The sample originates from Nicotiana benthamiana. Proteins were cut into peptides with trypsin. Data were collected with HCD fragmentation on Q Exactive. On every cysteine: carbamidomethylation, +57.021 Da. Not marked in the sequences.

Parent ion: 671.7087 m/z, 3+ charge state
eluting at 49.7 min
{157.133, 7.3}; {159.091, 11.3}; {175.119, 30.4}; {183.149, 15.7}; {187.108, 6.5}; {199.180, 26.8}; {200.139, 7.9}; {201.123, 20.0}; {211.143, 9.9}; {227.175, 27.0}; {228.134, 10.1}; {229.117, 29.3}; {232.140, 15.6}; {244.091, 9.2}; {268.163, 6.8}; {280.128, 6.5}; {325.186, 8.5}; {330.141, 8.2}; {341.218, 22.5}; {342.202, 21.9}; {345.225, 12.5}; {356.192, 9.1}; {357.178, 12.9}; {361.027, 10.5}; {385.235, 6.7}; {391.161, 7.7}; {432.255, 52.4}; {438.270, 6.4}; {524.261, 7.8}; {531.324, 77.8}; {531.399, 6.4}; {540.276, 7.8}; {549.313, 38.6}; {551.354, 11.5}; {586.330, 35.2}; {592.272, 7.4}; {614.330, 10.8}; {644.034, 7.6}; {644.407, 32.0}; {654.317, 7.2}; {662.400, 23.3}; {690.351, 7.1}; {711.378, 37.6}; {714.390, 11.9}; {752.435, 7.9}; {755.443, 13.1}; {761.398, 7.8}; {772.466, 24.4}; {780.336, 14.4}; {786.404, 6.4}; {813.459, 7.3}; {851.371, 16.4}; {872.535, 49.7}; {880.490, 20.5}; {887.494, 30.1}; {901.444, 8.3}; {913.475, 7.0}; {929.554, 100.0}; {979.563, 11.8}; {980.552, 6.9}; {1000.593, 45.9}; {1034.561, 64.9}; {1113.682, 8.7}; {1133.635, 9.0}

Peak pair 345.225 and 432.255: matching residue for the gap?
That is a gap of 87.030, so it matches serine (S) (residue mass 87.032).

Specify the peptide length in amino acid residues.
It contains 18 residues.

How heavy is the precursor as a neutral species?
With 1.00728 as the proton mass, (m/z − 1.00728) × 3 = 2012.104 Da.

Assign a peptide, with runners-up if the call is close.
LLNPISNQVFDQLVSIGR (confident, 99%)

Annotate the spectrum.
{"y1 +R": 175.12, "y2 +G": 232.14, "y3 +I": 345.23, "y4 +S": 432.26, "y5 +V": 531.32, "y6 +L": 644.41, "y7 +Q": 772.47, "y8 +D": 887.49, "y9 +F": 1034.56, "y10 +V": 1133.64, "b2 +LL": 227.18, "b3 +N": 341.22, "b4 +P": 438.27, "b5 +I": 551.35, "b7 +SN": 752.44, "b8 +Q": 880.49, "b9 +V": 979.56, "y7-NH3": 755.44, "a2": 199.18, "int PI-CO": 183.15, "int VS": 187.11, "int LN-CO": 200.14, "int IS": 201.12, "int PI": 211.14, "int LN": 228.13, "int DQ": 244.09, "int LNP": 325.19, "int SNQ": 330.14, "int DQL": 357.18, "int FDQ": 391.16, "int PISNQ": 540.28}